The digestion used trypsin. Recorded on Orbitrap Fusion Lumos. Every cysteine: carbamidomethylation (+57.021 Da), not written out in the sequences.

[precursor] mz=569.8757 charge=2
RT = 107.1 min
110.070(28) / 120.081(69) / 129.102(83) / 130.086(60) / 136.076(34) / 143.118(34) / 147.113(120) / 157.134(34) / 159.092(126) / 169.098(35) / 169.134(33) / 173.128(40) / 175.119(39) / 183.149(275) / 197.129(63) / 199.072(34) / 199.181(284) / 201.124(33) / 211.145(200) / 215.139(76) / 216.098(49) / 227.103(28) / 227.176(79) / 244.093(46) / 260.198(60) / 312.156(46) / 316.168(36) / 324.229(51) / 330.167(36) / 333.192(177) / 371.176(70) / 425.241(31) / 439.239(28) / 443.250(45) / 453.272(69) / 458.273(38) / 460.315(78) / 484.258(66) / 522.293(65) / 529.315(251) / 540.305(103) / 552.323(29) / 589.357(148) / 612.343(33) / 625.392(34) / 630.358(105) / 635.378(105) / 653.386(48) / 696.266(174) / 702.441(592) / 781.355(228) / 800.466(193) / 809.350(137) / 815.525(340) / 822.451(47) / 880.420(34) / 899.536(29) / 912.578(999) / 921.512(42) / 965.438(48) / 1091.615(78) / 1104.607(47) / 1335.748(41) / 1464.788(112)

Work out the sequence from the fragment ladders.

A precursor at m/z 569.8757 with charge 2+ means a neutral mass of 1137.737 Da.

With water plus a proton (19.018) as the starting point, the y ladder from the C-terminus reads:
y1 147.113: +128.095 = K
y2 260.198: +113.085 = L/I
y4 460.315: +200.117 = a gap, perhaps L/I + S, or T + V
y5 589.357: +129.042 = E
y6 702.441: +113.084 = L/I
y7 815.525: +113.084 = L/I
y8 912.578: +97.053 = P
End of the y ladder to MH+: 226.17 = perhaps L/I + L/I

b-ion series, N-terminus onward, starting at 1.007 (a proton):
b2 227.176: +226.169 = perhaps L/I + L/I
b3 324.229: +97.053 = P

Reading, N- to C-terminus: <gap 226.169>PLLE<gap 200.117>LK (unresolved stretches are given as masses). L = Leu or Ile.

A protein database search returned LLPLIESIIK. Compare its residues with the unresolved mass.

The gap of 226.169 is LL, calculated 226.168.
The gap of 200.117 is SI, calculated 200.116.
Peptide mass: 1137.737 Da (calculated).

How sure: secure, 99%
Assignments: y1-H2O 129.102, y1-NH3 130.086, y1 147.113, int SI-CO 173.128, int LP-CO 183.149, a2 199.181, int SI 201.124, int LP 211.145, b2 227.176, y2 260.198, int IES-H2O 312.156, b3 324.229, int IES 330.167, int LIES 443.250, int PLIE 453.272, y4 460.315, int PLIES 540.305, y5 589.357, int PLIESI 653.386, y6 702.441, y7 815.525, y8 912.578